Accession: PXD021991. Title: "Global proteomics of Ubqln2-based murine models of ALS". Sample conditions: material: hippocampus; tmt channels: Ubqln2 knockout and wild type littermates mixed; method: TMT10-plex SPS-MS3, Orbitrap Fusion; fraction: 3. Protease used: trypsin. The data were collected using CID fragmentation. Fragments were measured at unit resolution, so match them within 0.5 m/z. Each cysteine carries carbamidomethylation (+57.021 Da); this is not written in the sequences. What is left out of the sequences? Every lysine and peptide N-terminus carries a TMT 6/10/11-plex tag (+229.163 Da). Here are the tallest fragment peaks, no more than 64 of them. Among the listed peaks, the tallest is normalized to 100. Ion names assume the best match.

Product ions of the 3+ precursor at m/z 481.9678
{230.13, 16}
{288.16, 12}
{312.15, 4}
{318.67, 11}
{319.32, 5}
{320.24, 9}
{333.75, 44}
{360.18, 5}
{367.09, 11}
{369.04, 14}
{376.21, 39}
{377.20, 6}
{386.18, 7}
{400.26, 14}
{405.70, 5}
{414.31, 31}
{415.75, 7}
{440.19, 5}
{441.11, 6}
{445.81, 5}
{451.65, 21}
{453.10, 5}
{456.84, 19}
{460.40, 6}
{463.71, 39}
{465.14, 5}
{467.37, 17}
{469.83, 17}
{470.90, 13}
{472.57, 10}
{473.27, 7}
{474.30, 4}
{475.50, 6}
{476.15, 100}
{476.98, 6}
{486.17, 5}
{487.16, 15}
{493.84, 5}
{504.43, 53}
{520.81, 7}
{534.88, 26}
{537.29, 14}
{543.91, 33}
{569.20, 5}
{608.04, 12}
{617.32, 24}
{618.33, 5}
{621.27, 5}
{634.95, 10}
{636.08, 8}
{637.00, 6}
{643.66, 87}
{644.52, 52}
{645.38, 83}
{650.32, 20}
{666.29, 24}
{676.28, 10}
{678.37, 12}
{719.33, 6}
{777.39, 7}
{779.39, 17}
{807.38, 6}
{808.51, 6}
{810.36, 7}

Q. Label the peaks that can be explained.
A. y1 376.21, y2 504.43, y3 617.32, y4 777.39, y5^2 445.81, b1 386.18, b5^2 414.31, b7^2 534.88, b3-NH3 537.29, precursor-H2O^3 476.15, y1 iso1 377.20, y3 iso1 618.33

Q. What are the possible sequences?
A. RPALCIQK (confidence 0.99)

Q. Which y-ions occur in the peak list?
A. y1, y2, y3, y4 and y5.

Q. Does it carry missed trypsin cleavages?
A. No, none.

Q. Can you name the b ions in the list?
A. b1, b5 and b7.

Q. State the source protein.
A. Small G protein signaling modulator 1 (SGSM1, Q2NKQ1, Homo sapiens), residues 219 to 226 (other genes whose proteins hold it: 1).